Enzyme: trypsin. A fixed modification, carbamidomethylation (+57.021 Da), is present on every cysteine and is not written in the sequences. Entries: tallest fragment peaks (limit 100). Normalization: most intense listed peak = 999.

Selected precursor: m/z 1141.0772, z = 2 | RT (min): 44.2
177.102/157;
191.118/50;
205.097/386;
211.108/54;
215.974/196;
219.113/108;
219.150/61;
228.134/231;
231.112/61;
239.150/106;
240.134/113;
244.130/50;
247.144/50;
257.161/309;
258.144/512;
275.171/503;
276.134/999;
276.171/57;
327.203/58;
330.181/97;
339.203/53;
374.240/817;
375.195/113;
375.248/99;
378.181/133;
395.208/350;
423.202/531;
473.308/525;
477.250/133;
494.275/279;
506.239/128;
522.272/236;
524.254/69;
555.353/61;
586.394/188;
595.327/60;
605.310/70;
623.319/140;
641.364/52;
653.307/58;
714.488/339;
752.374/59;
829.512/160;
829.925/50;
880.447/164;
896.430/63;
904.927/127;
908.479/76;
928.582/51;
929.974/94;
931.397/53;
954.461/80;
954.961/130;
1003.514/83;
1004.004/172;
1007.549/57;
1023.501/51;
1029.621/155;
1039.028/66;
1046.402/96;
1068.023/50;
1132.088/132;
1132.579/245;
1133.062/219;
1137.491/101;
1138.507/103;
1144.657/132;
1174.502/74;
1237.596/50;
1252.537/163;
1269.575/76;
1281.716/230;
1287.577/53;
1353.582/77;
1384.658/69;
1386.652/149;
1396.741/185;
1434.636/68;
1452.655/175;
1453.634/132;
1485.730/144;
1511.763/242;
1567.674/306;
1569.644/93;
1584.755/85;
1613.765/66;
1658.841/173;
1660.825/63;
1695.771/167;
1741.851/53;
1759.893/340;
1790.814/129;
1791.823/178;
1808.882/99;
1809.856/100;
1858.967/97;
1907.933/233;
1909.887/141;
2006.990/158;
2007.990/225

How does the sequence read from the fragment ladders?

Precursor neutral mass is 2280.140 Da (m/z 1141.0772, charge state 2+).

y series | from C-terminus | start H2O + H+ (19.018):
y2 275.171: +256.153 = a gap, perhaps K + Q
y3 374.240: +99.069 = V
y4 473.308: +99.068 = V
y5 586.394: +113.086 = L/I
y6 714.488: +128.094 = K
y7 829.512: +115.024 = D
y8 928.582: +99.070 = V
y9 1029.621: +101.039 = T
y10 1144.657: +115.036 = D
y11 1281.716: +137.059 = H
y12 1396.741: +115.025 = D
y13 1511.763: +115.022 = D
y14 1658.841: +147.078 = F
y15 1759.893: +101.052 = T
y16 1858.967: +99.074 = V
Spacing between the final y ion and MH+: 422.18 = unidentified residues

b-ion series, N-terminus onward, starting at 1.007 (a proton):
b2 205.097: +204.090 = a gap, perhaps F + G
b3 276.134: +71.037 = A
b4 423.202: +147.068 = F
b5 522.272: +99.070 = V
b6 623.319: +101.047 = T
b? 1137.491: +514.172 = unidentified residues
b? 1252.537: +115.046 = D
b? 1353.582: +101.045 = T
b? 1452.655: +99.073 = V
b? 1567.674: +115.019 = D
b? 1695.771: +128.097 = K
b? 1907.933: +212.162 = a gap, perhaps L/I + V
b? 2006.990: +99.057 = V
MH+ minus water minus the last b ion: 256.15 = a gap, perhaps K + Q

Reading, N- to C-terminus: [gap 204.090]AFVTFDDHDTVDKLVV[gap 256.153] (unresolved stretches are given as masses). I and L are not distinguished.

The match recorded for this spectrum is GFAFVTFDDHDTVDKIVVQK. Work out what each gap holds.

- GF: calculated 204.090, observed 204.090
- QK: calculated 256.154, observed 256.153
Calculated mass 2280.143 Da; observed 2280.140 Da.

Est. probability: 99%
Interpreted peaks:
177.102,a2
191.118,internal FA-CO
205.097,b2
219.113,internal FA
219.150,internal FV-CO
228.134,internal VQ
244.130,internal DK
247.144,internal FV
257.161,y2-H2O
258.144,y2-NH3
275.171,y2
276.134,b3
327.203,internal VVQ
374.240,y3
395.208,a4
423.202,b4
473.308,y4
494.275,a5
522.272,b5
586.394,y5
595.327,a6
605.310,b6-H2O
623.319,b6
641.364,y11++
714.488,y6
752.374,b7-H2O
829.512,y7
829.925,y14++
880.447,y15++
904.927,b16++
928.582,y8
929.974,y16++
954.461,b17++
954.961,b17++ isotope
1003.514,y17++
1004.004,b18++
1029.621,y9
1039.028,y18++
1068.023,b19++
1132.088,parent-H2O++
1132.579,parent-NH3++
1137.491,b10
1144.657,y10
1252.537,b11
1281.716,y11
1353.582,b12
1396.741,y12
1434.636,b13-H2O
1452.655,b13
1511.763,y13
1567.674,b14
1658.841,y14
1695.771,b15
1759.893,y15
1790.814,b16-H2O
1791.823,b16-NH3
1858.967,y16
1907.933,b17
2006.990,b18
2007.990,b18 isotope